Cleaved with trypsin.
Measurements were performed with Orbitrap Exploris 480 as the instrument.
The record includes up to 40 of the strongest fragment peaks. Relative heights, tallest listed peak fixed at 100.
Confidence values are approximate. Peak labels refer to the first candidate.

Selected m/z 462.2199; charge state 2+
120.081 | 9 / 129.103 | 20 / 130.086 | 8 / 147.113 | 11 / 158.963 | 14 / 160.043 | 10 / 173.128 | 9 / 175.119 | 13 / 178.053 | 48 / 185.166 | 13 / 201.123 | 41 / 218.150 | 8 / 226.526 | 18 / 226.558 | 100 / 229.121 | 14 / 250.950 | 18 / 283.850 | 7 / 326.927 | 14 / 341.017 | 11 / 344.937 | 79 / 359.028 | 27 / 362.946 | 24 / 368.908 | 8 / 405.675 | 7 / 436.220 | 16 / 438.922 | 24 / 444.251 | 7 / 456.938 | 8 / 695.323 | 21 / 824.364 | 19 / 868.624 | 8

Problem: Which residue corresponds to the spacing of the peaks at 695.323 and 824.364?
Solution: It works out to 129.041, which fits glutamate (E) (residue mass 129.043).

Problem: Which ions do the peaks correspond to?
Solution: a2 at 201.123; y6 at 695.323; y1-H2O at 129.103; y7 at 824.364; y4 at 436.220; b2 at 229.121; y1 at 147.113; y2 at 218.150; y1-NH3 at 130.086

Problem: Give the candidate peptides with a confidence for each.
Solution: VEMQSMAK (almost certain, 99%)